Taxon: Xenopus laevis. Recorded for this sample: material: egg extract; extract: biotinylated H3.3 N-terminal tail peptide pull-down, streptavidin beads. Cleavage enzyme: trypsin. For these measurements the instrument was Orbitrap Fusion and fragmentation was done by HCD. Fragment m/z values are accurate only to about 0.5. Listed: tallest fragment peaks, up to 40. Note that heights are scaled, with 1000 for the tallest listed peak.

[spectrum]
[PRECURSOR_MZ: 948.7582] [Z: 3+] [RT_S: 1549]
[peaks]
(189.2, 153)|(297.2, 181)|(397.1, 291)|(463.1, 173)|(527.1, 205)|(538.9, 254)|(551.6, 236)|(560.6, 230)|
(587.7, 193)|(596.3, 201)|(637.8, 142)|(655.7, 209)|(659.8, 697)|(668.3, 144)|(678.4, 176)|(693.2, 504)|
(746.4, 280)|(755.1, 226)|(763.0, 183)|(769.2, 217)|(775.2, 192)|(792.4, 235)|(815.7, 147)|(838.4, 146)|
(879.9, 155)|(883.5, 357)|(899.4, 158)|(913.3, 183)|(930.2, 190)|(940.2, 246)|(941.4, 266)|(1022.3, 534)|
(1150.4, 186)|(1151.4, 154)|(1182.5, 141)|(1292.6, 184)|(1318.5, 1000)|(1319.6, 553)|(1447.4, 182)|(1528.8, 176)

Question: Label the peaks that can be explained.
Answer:
mz,ion
463.1,y4
693.2,y6
792.4,y7
1022.3,y9
1150.4,y10
1318.5,y12
659.8,y12++
1447.4,y13
397.1,b4
769.2,b8
940.2,b10
655.7,b14++
1292.6,b26++
775.2,y7-NH3
1182.5,b24-H2O++
1151.4,y10 isotope
1319.6,y12 isotope

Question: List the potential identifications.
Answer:
1. TSAHPSGMNGPTATSEPAQTEVTESDNK: 99%

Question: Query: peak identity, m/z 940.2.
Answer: Peak m/z 940.2 -> b10: the first 10 residues (TSAHPSGMNG), charge 1+.

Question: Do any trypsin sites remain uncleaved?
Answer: None.